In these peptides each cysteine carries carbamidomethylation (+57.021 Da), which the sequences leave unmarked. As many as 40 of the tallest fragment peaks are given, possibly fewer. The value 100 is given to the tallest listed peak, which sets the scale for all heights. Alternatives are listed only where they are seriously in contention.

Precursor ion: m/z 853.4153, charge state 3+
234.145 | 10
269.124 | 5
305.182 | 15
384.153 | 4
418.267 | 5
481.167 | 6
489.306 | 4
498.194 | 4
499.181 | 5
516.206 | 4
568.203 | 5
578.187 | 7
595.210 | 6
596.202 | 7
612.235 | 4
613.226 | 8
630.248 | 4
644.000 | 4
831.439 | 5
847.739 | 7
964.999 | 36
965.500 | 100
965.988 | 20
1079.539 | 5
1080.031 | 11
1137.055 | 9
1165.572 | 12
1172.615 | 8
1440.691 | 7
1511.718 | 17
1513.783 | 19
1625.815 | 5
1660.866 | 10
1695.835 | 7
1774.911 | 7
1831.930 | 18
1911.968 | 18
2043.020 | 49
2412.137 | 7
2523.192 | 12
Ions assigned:
234.145: y2
305.182: y3
418.267: y4
489.306: y5
1172.615: y11
1513.783: y14
1660.866: y15
1774.911: y16
1831.930: y17
964.999: y18(2+)
2043.020: y19
1079.539: y20(2+)
516.206: b6
630.248: b7
2412.137: b24
1911.968: y18-17
269.124: b4-18
384.153: b5-17
498.194: b6-18
499.181: b6-17
612.235: b7-18
613.226: b7-17
847.739: p-17(3+)
1080.031: y20(2+) iso1
Suggested sequence: AGTGNDNPGNFANRPTEEVQAIASK
Match probability: 0.99
Could also be: n/a
Modifications: none | Elemental formula: C106H168N34O40 | Monoisotopic mass: 2557.2157 Da | Precursor mass error: +3.3 ppm | From protein: Conidiation-specific protein 10 (SMACR_03018, A0A8S8ZJL9) | Organism: Sordaria macrospora | Observed mass: 2557.224 Da | Residues whose order the peaks leave open: A1-N5, A12-R14, P15-Q20

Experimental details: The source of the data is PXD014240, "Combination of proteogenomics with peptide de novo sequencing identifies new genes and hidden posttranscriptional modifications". The specimen is from Sordaria macrospora. Conditions of this sample: strain: R19027 (wild type); genotype: wild type; genome: PRJNA391581; material: mycelium; time: 7 days; medium: BMM liquid medium; method: trypsin digestion, pH 8. Cleaved with trypsin.